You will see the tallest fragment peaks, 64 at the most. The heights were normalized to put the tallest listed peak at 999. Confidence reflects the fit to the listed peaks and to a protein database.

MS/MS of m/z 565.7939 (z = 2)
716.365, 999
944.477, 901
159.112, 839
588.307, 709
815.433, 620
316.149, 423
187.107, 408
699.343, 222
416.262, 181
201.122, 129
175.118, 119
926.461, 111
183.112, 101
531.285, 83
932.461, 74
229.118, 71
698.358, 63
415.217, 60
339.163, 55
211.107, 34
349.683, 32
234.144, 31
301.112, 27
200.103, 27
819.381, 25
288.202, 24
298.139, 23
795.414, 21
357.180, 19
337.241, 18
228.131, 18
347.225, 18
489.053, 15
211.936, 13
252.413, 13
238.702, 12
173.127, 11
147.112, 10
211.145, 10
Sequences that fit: {"SVEVQGDQIR": "high, 99%"}
Elemental formula: C46H79N15O18
Error: +0.4 ppm
Cleavages seen: 8 of 9
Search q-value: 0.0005
Observed mass: 1129.573 Da
Stretches of unproven order: S1-V2
Fragment matches: y6 = 716.37 | y8 = 944.48 | a2 = 159.11 | y5 = 588.31 | y7 = 815.43 | b3 = 316.15 | b2 = 187.11 | y6-NH3 = 699.34 | y3 = 416.26 | internal VE-CO = 201.12 | y1 = 175.12 | y8-H2O = 926.46 | y4 = 531.29 | internal VE = 229.12 | y6-H2O = 698.36 | b4 = 415.22 | internal VE-H2O = 211.11 | y6-H2O++ = 349.68 | internal QGD = 301.11 | y2 = 288.20 | b3-H2O = 298.14

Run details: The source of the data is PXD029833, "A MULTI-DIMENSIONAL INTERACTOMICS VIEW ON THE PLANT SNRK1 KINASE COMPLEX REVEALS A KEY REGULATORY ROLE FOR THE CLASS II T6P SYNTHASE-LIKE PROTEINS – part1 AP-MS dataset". Origin (species): Arabidopsis thaliana. The enzyme used for digestion was trypsin.